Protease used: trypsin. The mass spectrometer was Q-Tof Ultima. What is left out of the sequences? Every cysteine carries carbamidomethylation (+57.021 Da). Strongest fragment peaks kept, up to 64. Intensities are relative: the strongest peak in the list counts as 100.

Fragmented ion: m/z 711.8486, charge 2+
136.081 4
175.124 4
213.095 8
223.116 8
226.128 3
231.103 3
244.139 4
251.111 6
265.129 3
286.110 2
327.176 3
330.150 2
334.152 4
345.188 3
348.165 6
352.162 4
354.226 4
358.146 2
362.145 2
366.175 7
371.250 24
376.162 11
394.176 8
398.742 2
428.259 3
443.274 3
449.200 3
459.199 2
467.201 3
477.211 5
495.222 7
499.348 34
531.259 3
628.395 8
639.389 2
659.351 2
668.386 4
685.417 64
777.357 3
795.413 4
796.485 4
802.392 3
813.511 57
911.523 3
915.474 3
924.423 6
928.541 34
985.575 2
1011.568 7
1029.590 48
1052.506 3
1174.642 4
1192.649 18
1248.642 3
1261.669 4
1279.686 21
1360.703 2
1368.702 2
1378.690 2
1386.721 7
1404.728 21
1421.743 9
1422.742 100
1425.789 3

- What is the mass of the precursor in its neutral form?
  Computed: 1421.683 Da. Method: (m/z − 1.00728) × 2.

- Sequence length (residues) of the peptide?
  The peptide is 12 residues long.

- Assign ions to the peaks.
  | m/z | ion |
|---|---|
| 175.12 | y(1)+ |
| 371.25 | y(3)+ |
| 499.35 | y(4)+ |
| 628.40 | y(5)+ |
| 685.42 | y(6)+ |
| 813.51 | y(7)+ |
| 928.54 | y(8)+ |
| 1029.59 | y(9)+ |
| 1192.65 | y(10)+ |
| 1279.69 | y(11)+ |
| 231.10 | b(2)+ |
| 394.18 | b(3)+ |
| 495.22 | b(4)+ |
| 924.42 | b(8)+ |
| 1052.51 | b(9)+ |
| 1248.64 | b(11)+ |
| 354.23 | y(3)-NH3+ |
| 668.39 | y(6)-NH3+ |
| 796.49 | y(7)-NH3+ |
| 398.74 | y(7)-NH3++ |
| 911.52 | y(8)-NH3+ |
| 1011.57 | y(9)-H2O+ |
| 1174.64 | y(10)-H2O+ |
| 1261.67 | y(11)-H2O+ |
| 213.10 | b(2)-H2O+ |
| 376.16 | b(3)-H2O+ |
| 477.21 | b(4)-H2O+ |
| 777.36 | b(7)-H2O+ |
| 366.18 | a(3)+ |
| 1422.74 | precursor+ |
| 223.12 | internal SY-CO |
| 244.14 | internal DK |
| 251.11 | internal SY |
| 265.13 | internal YT |
| 327.18 | internal TDK-H2O |
| 334.15 | internal SYT-H2O |
| 345.19 | internal TDK |
| 352.16 | internal SYT |
| 443.27 | internal KGEK |
| 136.08 | immonium Y |

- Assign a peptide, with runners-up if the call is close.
  (ac)-TSYTDKGEKPVR
Assignment confidence: confident, 99%